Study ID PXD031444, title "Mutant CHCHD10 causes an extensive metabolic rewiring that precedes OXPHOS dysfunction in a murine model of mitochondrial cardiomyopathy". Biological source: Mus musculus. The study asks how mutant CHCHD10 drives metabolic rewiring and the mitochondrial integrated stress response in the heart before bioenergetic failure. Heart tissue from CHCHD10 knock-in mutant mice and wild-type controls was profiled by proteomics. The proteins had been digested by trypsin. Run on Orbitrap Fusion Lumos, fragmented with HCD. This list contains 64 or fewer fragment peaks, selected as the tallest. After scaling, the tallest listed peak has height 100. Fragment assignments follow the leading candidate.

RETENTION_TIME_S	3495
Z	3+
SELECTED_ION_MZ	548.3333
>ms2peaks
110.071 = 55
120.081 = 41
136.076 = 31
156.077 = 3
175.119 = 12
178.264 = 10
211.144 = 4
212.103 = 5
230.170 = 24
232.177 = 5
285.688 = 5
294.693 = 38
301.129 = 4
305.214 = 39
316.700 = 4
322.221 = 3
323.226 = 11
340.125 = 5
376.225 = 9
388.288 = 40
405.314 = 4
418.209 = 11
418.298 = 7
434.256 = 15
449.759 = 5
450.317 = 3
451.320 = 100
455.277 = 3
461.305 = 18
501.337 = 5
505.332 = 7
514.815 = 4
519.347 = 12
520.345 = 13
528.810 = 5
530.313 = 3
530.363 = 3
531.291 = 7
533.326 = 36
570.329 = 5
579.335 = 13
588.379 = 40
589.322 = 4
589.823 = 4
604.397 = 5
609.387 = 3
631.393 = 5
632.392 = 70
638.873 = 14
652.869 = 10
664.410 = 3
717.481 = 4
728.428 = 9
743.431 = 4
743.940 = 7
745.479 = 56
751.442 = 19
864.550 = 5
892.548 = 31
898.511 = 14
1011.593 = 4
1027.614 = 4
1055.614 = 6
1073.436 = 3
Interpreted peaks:
  451.320 y1
  588.379 y2
  294.693 y2²⁺
  751.442 y3
  376.225 y3²⁺
  898.511 y4
  449.759 y4²⁺
  1011.593 y5
  434.256 b1
  533.326 b2
  632.392 b3
  745.479 b4
  892.548 b5
  1055.614 b6
  505.332 a2
  604.397 a3
  717.481 a4
  864.550 a5
  1027.614 a6
  301.129 int YH
  110.071 immonium H
  120.081 immonium F
  136.076 immonium Y
  305.214 intact tag
Proposed peptides:
1) (+304.21)-EVVIFYHK(+304.21), probability 0.99
Modifications: a TMTpro tag on the N-terminus and a TMTpro tag on K8; Molecular formula: C67[13C]14H125N13[15N]4O18; Monoisotopic mass: 1641.9740 Da; Error: +2.5 ppm; Explained intensity: 67%; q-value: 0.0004; Order not shown by the fragments: none